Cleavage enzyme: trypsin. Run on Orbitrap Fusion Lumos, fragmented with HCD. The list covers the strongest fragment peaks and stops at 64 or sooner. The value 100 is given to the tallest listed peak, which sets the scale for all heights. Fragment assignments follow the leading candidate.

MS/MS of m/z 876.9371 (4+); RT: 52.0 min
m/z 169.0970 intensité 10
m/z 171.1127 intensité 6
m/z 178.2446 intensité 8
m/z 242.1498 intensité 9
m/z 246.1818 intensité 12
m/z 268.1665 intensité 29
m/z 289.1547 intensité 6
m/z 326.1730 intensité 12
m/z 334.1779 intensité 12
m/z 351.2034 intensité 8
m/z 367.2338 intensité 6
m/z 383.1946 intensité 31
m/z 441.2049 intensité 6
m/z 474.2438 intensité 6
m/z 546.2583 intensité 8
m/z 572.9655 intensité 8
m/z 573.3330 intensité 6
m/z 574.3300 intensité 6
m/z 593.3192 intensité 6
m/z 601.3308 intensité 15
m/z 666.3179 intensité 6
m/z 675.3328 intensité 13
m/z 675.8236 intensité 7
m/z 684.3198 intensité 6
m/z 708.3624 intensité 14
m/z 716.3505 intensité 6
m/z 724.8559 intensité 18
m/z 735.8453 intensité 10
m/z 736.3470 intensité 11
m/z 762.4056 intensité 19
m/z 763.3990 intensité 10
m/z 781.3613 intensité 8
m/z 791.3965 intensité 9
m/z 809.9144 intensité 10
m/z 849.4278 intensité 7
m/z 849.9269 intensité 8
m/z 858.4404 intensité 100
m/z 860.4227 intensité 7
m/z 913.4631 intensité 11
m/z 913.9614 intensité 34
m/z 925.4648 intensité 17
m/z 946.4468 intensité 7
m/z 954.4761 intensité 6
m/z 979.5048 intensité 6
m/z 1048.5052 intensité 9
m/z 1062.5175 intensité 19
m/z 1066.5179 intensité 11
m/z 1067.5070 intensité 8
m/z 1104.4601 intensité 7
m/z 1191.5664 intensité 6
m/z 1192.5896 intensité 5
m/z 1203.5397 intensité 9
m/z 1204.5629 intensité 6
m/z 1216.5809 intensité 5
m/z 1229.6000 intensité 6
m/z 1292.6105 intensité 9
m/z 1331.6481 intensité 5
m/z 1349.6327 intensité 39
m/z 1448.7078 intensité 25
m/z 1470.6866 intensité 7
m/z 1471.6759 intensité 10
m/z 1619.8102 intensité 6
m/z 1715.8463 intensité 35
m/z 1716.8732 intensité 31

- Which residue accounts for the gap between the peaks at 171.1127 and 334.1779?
  The step is 163.0652; tyrosine (Y) has residue mass 163.0633 and matches it.

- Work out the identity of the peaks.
  246.1818 -> y2 +VK; 574.3300 -> y5 +AQE; 762.4056 -> y7 +ST; 925.4648 -> y8 +Y; 1062.5175 -> y9 +H; 1191.5664 -> y10 +E; 1292.6105 -> y11 +T; 1349.6327 -> y12 +G; 675.3328 -> y12++; 1448.7078 -> y13 +V; 724.8559 -> y13++; 809.9144 -> y15++ +GI; 1715.8463 -> y16 +P; 858.4404 -> y16++; 860.4227 -> y24+++; 171.1127 -> b2 +GI; 334.1779 -> b3 +Y; 601.3308 -> b6 +PAV; 716.3505 -> b7 +D; 1229.6000 -> b12; 1331.6481 -> y12-H2O; 666.3179 -> y12-H2O++; 849.4278 -> y16-H2O++; 849.9269 -> y16-NH3++; 913.4631 -> y17-H2O++; 913.9614 -> y17-NH3++; 169.0970 -> int. PA; 242.1498 -> int. LQ; 268.1665 -> int. PAV; 326.1730 -> int. DPL; 367.2338 -> int. PGIV; 383.1946 -> int. PAVD

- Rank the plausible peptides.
  GIYPAVDPLDSTSTMLQPGIVGTEHYSTAQEVK
Confidence: 99%

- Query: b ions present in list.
  b2, b3, b6, b7 and b12.

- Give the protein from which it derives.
  ATP synthase subunit beta, chloroplastic (atpB, Q1XDM8, Pyropia yezoensis), residues 343 to 375; it is shared, with other genes numbering 1.

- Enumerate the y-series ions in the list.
  y2, y5, y7, y8, y9, y10, y11, y12, y13, y15, y16 and y24.

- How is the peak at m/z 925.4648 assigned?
  The peak at m/z 925.4648 is assigned to y8, which represents the last 8 residues (YSTAQEVK), charge 1+.